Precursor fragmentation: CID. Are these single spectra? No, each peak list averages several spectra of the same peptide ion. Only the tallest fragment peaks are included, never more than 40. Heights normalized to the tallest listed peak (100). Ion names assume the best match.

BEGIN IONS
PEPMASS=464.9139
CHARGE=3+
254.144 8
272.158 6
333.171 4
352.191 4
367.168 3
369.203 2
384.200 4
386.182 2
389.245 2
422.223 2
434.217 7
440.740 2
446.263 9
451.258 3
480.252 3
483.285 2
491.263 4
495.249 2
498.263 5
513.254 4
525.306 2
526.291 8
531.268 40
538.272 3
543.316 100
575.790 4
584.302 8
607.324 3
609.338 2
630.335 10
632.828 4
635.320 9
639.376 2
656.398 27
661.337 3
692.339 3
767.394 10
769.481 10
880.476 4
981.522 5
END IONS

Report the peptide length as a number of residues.
13 residues in total.

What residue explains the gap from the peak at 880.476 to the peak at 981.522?
The spacing comes out at 101.046. That corresponds to threonine (T), residue mass 101.048.

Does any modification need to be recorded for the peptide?
No modification to report.

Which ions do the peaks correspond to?
y3: 333.17
internal-TIH: 352.19
y7^2: 384.20
y11^3: 422.22
y4: 434.22
y8^2: 440.74
internal-TIHV: 451.26
b9^2: 480.25
y9^2: 491.26
internal-PWTI: 498.26
y5: 531.27
internal-WTIH: 538.27
y10-17^2: 575.79
y10^2: 584.30
y6: 630.34
y11^2: 632.83
internal-PWTIH: 635.32
y12^2: 661.34
y7: 767.39
y8: 880.48
y9: 981.52

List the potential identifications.
AGPWTIHVPTGEK
Assignment confidence: firm, 99%